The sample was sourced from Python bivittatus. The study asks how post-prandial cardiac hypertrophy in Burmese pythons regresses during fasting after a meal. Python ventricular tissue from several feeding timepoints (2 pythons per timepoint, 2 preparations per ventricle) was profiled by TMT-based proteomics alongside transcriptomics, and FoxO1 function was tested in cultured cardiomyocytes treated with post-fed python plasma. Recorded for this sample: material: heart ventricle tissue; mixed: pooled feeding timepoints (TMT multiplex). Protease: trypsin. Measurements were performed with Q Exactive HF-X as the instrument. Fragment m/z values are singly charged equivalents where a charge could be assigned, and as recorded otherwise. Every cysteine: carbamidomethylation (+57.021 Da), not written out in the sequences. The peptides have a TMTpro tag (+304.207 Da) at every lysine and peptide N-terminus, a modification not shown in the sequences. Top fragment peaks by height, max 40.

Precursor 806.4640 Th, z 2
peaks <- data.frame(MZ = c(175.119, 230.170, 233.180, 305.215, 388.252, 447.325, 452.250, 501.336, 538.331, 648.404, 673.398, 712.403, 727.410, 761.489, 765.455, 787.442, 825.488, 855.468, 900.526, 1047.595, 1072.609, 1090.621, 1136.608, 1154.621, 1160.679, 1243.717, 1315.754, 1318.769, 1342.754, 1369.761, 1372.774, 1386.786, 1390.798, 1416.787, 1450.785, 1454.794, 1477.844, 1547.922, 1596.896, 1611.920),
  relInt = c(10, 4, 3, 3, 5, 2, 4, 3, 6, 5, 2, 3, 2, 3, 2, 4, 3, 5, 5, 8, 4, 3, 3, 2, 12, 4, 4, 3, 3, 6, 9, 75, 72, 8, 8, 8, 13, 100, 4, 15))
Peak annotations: y1 +R = 175.119; y6 = 673.398; y7 +N = 787.442; y8 +I = 900.526; y9 +F = 1047.595; y10 +L = 1160.679; b1 +M(ox) = 452.250; b3 +LF = 712.403; b4 +I = 825.488; b7 +NNT = 1154.621; b2-CH4SO = 501.336; b3-CH4SO = 648.404; b4-CH4SO = 761.489; b7-CH4SO = 1090.621; b7-H2O = 1136.608; precursor = 1611.920; cleaved tag = 305.215
Matches: {"M(ox)LFINNTVLAR": "90%"}
Modified residues: oxidation on M1 | Theoretical neutral mass: 1610.9139 Da | Precursor error: -0.3 ppm | Backbone bonds with an ion: 7 of 10 | Organism: Python bivittatus | Precursor neutral mass: 1610.913 Da | Residues the ladder does not order: N6-T7, V8-A10